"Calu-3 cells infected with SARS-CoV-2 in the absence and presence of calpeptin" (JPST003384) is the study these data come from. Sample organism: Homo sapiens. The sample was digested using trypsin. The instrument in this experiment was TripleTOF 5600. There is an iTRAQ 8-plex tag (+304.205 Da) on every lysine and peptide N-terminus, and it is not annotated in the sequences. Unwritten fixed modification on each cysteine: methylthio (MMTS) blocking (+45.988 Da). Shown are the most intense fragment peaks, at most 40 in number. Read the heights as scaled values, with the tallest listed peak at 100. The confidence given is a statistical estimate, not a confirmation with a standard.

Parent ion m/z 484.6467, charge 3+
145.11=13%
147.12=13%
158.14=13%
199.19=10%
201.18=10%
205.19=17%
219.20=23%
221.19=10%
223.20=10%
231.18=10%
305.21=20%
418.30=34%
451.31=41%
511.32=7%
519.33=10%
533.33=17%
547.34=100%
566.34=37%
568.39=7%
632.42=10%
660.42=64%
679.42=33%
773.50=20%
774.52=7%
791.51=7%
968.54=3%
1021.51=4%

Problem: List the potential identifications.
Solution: LELLIDK
Probability correct: 0.98

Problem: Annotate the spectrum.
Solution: 547.34 -> b2, 566.34 -> y2, 632.42 -> a3, 660.42 -> b3, 679.42 -> y3, 773.50 -> b4

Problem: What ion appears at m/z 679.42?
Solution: m/z 679.42, ion y3, the last 3 residues (IDK), charge 1+.

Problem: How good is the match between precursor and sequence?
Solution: Calculated m/z: 484.6480; error: -2.6 ppm.

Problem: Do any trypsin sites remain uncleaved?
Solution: Zero missed sites.

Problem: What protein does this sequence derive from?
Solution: Vesicle-associated membrane protein 7 (VAMP7, P51809), residues 154 to 160.